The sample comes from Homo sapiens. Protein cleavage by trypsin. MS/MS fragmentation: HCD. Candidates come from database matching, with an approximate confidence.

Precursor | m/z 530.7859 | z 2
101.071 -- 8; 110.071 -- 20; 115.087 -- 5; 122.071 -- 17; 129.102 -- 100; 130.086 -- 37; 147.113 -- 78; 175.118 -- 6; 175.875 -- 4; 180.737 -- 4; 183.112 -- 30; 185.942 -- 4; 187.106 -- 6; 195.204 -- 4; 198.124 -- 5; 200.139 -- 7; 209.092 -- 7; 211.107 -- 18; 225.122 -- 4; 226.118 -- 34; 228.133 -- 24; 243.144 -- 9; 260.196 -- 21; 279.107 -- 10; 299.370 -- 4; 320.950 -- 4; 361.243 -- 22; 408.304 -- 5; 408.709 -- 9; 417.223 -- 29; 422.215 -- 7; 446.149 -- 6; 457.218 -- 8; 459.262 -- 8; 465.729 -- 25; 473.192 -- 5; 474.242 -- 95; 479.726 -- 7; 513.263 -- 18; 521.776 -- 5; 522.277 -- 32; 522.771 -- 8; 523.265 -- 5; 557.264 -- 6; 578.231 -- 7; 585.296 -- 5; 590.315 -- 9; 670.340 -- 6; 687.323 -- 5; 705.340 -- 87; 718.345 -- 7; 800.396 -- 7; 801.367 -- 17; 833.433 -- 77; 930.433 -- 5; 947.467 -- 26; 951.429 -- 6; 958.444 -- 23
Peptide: LNKDNDTLK
How sure: confident
Mods: none
Monoisotopic mass: 1059.5560 Da
Error: +1.1 ppm
Backbone bonds with an ion: 8 of 8
Protein match: Golgi reassembly-stacking protein 2 (GORASP2, Q9H8Y8)
Protein positions: 48-56
Measured neutral mass: 1059.557 Da
Order not shown by the fragments: none
Matched peaks: [(129.10, "y_1-H2O"), (130.09, "y_1-NH3"), (147.11, "y_1"), (200.14, "a_2"), (211.11, "b_2-NH3"), (228.13, "b_2"), (243.14, "int. NK"), (260.20, "y_2"), (361.24, "y_3"), (408.71, "y_7-NH3²⁺"), (417.22, "y_7²⁺"), (446.15, "int. DNDT"), (465.73, "y_8-NH3²⁺"), (474.24, "y_8²⁺"), (521.78, "precursor-H2O²⁺"), (522.28, "precursor-NH3²⁺"), (585.30, "b_5"), (590.32, "y_5"), (687.32, "y_6-H2O"), (705.34, "y_6"), (801.37, "b_7"), (833.43, "y_7"), (947.47, "y_8")]